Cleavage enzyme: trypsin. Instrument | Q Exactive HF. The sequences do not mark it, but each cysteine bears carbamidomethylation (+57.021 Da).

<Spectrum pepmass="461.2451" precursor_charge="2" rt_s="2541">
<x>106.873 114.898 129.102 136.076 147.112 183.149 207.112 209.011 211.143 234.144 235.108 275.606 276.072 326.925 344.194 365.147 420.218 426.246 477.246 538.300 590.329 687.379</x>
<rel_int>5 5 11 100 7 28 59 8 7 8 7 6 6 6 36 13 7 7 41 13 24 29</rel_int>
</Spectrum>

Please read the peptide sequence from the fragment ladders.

For precursor m/z 461.2451 and charge 2+: neutral mass 920.476 Da.

y ladder from the C-terminus, baseline water + proton = 19.018:
y1 147.112: +128.094 = K
y2 234.144: +87.032 = S
y3 420.218: +186.074 = W
y4 477.246: +57.028 = G
y5 590.329: +113.083 = L/I
y6 687.379: +97.050 = P
From the last y ion to the intact peptide (MH+): 234.10 = maybe A + Y, or F + S, or H + P; order not shown

Result: <gap 234.10>PLGWSK, incomplete where a mass is shown. Leu and Ile weigh the same, so both are written L.

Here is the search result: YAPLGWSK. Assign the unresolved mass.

Gap 234.10 -> YA (234.100)
Peptide mass: 920.476 Da (calculated).

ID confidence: near certain, 99%
Explained peaks:
129.10: y1-H2O
136.08: imm(Y)
147.11: y1
183.15: int. PL-CO
207.11: a2
211.14: int. PL
234.14: y2
235.11: b2
344.19: y6++
420.22: y3
477.25: y4
590.33: y5
687.38: y6